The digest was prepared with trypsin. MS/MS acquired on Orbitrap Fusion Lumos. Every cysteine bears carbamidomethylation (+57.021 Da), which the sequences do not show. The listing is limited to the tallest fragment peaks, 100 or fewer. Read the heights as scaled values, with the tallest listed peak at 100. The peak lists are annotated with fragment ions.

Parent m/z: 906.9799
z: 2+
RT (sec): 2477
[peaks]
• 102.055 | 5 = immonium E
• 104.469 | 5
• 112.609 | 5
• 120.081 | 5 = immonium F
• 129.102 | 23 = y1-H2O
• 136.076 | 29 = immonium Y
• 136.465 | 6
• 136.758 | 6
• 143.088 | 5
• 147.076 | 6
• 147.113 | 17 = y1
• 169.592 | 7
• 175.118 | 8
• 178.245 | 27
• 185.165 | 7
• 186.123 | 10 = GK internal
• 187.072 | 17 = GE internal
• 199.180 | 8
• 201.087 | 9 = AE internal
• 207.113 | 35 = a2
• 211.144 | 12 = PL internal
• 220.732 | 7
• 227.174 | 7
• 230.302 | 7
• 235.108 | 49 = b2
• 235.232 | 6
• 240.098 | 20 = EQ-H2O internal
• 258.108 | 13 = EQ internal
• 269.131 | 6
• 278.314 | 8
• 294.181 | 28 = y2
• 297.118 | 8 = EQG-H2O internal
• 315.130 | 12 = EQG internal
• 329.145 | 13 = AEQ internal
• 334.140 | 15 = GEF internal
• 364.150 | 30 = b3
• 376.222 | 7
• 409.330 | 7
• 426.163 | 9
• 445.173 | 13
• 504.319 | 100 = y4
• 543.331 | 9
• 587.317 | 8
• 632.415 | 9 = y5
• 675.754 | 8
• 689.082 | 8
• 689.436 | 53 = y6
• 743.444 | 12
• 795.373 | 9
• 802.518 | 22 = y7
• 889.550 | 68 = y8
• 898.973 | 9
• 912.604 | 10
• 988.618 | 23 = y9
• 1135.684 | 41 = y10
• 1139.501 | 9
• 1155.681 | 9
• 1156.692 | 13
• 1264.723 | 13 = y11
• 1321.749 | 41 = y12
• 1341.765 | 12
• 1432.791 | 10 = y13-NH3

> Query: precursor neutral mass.
1811.945 Da, from (m/z − 1.00728) × 2.

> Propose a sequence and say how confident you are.
YAEQGEFVSIGKPLFK [99%]